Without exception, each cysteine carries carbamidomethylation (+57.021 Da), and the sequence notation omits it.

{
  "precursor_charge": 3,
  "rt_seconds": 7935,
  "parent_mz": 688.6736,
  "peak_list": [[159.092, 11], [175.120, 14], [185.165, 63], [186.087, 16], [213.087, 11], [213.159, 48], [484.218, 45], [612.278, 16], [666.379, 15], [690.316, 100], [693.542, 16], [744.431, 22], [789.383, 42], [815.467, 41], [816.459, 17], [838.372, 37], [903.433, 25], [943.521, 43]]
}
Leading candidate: VLEAGQLGETYNVGGWNEK
Chance of being right: 60%
Measured neutral mass: 2062.999 Da
Fragment assignments:
690.316 → y6
789.383 → y7
903.433 → y8
213.159 → b2
185.165 → a2
186.087 → GQ internal
159.092 → imm. W
Likely interfering peptide: RDPDQPEFHQAVEEVLR [z=3] - y1 175.120, b4 484.218, b5 612.278, y7 815.467, b7 838.372, y8 943.521

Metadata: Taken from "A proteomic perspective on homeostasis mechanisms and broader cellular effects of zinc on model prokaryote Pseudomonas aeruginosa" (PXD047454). The sample was sourced from Pseudomonas aeruginosa PAO1. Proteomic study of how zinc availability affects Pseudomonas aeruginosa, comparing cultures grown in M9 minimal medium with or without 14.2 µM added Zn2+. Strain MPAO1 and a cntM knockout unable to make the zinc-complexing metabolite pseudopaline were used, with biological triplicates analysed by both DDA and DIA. Conditions of this sample: material: cells; medium: M9 minimal medium; time: 16 h (mid-log phase). Enzyme: trypsin. These spectra were measured on Q Exactive.